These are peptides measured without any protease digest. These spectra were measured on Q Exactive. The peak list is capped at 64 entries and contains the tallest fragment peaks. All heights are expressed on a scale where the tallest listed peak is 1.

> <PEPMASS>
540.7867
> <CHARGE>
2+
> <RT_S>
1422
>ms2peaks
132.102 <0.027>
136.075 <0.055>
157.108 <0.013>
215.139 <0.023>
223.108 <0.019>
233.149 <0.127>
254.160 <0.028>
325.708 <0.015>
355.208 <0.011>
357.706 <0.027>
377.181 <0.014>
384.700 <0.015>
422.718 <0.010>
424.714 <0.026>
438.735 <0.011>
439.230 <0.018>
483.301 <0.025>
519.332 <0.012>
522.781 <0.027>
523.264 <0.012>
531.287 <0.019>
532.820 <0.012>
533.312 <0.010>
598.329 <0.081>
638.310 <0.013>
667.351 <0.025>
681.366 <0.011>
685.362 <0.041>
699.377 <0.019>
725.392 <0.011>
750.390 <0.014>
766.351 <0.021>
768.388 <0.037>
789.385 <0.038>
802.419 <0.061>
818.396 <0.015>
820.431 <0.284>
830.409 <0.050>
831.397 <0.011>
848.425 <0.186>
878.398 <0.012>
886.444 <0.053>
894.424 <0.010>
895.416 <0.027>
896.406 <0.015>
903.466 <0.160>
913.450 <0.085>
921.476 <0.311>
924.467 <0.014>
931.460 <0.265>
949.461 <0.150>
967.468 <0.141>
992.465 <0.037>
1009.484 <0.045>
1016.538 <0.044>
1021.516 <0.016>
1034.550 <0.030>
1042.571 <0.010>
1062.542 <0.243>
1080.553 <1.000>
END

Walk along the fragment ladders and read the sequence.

The uncharged mass of the precursor at m/z 540.7867 (2+) is 1079.559 Da.

The y ions, taken from the C-terminus, build up from water plus a proton (19.018):
y1 132.102: +113.084 = L/I
y2 233.149: +101.047 = T
y 924.467: +691.318 = residues left unassigned
The gap from the last y ion to the whole peptide (MH+) is 156.10, which corresponds to R

Start at 1.007 (a proton) and follow the b series from the N-terminus:
b2 254.160: +253.153 = a gap (could be P + R, in either order)
b3 355.208: +101.048 = T
b4 483.301: +128.093 = K
b5 598.329: +115.028 = D
b6 685.362: +87.033 = S
b7 848.425: +163.063 = Y
End of the b ladder to MH+ - H2O: 214.13 = a gap (could be L/I + T, in either order)

Joining the ladders at b 254.160 and y 924.467: 97.05 = P

RPTKDSYTL matches; calculated mass 1079.561 Da. Note that the steps do not separate L from I.

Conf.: 99%
Marked peaks: {"y(1)": 132.102, "Imm-Y": 136.075, "y(2)-18": 215.139, "y(2)": 233.149, "b(2)": 254.160, "b(3)": 355.208, "b(7)^2": 424.714, "b(4)": 483.301, "b(5)": 598.329, "b(6)-18": 667.351, "b(6)": 685.362, "a(7)": 820.431, "b(7)-18": 830.409, "b(7)-17": 831.397, "b(7)": 848.425, "y(8)": 924.467, "b(8)-18": 931.460}